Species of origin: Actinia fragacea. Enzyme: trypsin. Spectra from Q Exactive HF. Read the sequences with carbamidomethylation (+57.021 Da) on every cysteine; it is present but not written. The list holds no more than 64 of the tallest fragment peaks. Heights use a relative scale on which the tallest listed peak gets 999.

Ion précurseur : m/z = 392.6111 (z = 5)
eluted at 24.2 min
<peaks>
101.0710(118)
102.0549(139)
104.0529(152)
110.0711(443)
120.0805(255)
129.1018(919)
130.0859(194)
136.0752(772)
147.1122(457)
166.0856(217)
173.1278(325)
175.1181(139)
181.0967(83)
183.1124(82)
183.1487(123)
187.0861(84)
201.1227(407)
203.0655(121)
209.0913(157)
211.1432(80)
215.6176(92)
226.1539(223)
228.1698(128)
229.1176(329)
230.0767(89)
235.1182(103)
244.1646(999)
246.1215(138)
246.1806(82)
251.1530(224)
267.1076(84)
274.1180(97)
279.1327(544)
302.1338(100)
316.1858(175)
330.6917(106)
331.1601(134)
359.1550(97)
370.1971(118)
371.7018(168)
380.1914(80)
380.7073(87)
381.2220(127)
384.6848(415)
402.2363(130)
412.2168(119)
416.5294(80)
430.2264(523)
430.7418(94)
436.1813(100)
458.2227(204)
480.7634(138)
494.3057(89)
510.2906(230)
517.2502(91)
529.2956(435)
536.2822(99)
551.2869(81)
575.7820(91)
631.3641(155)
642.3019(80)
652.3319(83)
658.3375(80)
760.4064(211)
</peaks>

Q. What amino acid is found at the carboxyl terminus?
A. K (lysine).

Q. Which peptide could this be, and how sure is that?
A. VKSDVLDNQTVEHLHPK
ID confidence: almost certain, 99%

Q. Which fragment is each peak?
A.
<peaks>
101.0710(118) [imm(Q)]
102.0549(139) [imm(E)]
104.0529(152) [unassigned]
110.0711(443) [imm(H)]
120.0805(255) [unassigned]
129.1018(919) [y1-H2O+]
130.0859(194) [y1-NH3+]
136.0752(772) [unassigned]
147.1122(457) [y1+]
166.0856(217) [unassigned]
173.1278(325) [unassigned]
175.1181(139) [unassigned]
181.0967(83) [unassigned]
183.1124(82) [unassigned]
183.1487(123) [unassigned]
187.0861(84) [unassigned]
201.1227(407) [unassigned]
203.0655(121) [unassigned]
209.0913(157) [unassigned]
211.1432(80) [b2-NH3+]
215.6176(92) [b4++]
226.1539(223) [y2-H2O+]
228.1698(128) [b2+]
229.1176(329) [unassigned]
230.0767(89) [unassigned]
235.1182(103) [unassigned]
244.1646(999) [y2+]
246.1215(138) [unassigned]
246.1806(82) [unassigned]
251.1530(224) [unassigned]
267.1076(84) [unassigned]
274.1180(97) [unassigned]
279.1327(544) [unassigned]
302.1338(100) [int(SDV)]
316.1858(175) [y5++]
330.6917(106) [unassigned]
331.1601(134) [int(KSD)]
359.1550(97) [unassigned]
370.1971(118) [b7-H2O++]
371.7018(168) [y6-H2O++]
380.1914(80) [int(EHL)]
380.7073(87) [y6++]
381.2220(127) [y3+]
384.6848(415) [unassigned]
402.2363(130) [unassigned]
412.2168(119) [b4-H2O+]
416.5294(80) [unassigned]
430.2264(523) [b4+]
430.7418(94) [unassigned]
436.1813(100) [unassigned]
458.2227(204) [int(QTVE)]
480.7634(138) [y8++]
494.3057(89) [y4+]
510.2906(230) [unassigned]
517.2502(91) [int(EHLH)]
529.2956(435) [b5+]
536.2822(99) [y9-NH3++]
551.2869(81) [unassigned]
575.7820(91) [unassigned]
631.3641(155) [y5+]
642.3019(80) [unassigned]
652.3319(83) [unassigned]
658.3375(80) [unassigned]
760.4064(211) [y6+]
</peaks>

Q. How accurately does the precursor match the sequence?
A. Referenced to the computed m/z of 392.6117, the error is -1.5 ppm.